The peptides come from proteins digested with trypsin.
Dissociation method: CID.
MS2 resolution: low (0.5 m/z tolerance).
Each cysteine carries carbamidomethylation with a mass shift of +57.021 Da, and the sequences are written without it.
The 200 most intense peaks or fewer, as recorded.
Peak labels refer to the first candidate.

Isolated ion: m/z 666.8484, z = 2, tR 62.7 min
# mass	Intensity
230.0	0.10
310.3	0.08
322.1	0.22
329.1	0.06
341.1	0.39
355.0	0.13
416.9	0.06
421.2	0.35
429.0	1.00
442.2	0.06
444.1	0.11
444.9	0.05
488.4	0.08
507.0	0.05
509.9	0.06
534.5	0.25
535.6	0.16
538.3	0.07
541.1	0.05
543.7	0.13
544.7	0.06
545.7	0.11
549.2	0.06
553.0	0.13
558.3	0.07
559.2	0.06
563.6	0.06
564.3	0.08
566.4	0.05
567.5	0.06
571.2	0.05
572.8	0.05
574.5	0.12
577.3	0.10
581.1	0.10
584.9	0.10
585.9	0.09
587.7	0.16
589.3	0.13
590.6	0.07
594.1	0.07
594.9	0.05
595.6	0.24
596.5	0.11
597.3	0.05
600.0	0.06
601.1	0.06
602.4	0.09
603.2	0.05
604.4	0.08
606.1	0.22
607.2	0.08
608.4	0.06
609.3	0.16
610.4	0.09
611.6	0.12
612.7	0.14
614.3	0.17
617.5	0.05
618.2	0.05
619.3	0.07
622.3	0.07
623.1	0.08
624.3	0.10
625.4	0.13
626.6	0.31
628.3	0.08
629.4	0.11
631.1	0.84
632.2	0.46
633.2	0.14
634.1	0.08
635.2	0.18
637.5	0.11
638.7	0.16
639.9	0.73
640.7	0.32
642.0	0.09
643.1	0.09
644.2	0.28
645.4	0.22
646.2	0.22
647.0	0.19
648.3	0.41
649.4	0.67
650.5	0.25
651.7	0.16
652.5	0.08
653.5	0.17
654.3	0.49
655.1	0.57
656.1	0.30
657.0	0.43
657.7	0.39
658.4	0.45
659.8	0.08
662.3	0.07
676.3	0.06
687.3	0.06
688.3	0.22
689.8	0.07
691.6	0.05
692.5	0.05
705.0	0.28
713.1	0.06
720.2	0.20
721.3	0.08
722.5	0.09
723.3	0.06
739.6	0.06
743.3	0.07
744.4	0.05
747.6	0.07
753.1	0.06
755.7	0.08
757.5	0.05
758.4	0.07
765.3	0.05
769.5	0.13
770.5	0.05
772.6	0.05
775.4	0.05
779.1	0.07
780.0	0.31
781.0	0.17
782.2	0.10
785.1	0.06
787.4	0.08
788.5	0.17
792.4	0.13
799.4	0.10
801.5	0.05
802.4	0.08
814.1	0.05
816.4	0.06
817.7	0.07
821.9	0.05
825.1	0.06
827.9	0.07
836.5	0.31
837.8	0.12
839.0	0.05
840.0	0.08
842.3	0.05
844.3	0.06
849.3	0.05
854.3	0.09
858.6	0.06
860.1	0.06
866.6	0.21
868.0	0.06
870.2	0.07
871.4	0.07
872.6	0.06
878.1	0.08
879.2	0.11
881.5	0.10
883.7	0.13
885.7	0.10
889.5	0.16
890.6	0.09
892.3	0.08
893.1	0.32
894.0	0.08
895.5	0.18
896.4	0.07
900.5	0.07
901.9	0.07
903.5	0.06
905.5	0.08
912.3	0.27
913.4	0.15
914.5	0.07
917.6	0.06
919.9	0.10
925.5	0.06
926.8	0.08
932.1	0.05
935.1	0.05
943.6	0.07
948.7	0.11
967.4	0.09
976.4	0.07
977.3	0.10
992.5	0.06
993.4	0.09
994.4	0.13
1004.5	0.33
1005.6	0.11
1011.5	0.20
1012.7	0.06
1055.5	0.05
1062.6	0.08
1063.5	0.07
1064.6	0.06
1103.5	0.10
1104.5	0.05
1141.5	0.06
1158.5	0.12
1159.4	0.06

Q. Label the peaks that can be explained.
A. y2+ +FR (322.1), y3+ +V (421.2), y5+ +QI (662.3), y6+ +I (775.4), y7+ +N (889.5), y8+ +D (1004.5), y9+ +V (1103.5), b2+ +DN (230.0), b3+ +V (329.1), b4+ +D (444.1), b5+ +N (558.3), b7+ +IQ (799.4), b8+ +I (912.3), b9+ +V (1011.5), b10+ +F (1158.5), b9-H2O+ (993.4), b10-NH3+ (1141.5), precursor-H2O++ (657.7), y7+ isotope (890.6), b8+ isotope (913.4), y8+ isotope (1005.6), b9+ isotope (1012.7), y9+ isotope (1104.5), b10+ isotope (1159.4)

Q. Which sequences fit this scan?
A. DNVDNIQIVFR (prob. 99%)

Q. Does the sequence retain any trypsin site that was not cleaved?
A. None were missed.

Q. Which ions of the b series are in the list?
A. b2, b3, b4, b5, b7, b8, b9 and b10.

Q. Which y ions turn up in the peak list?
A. y2, y3, y5, y6, y7, y8 and y9.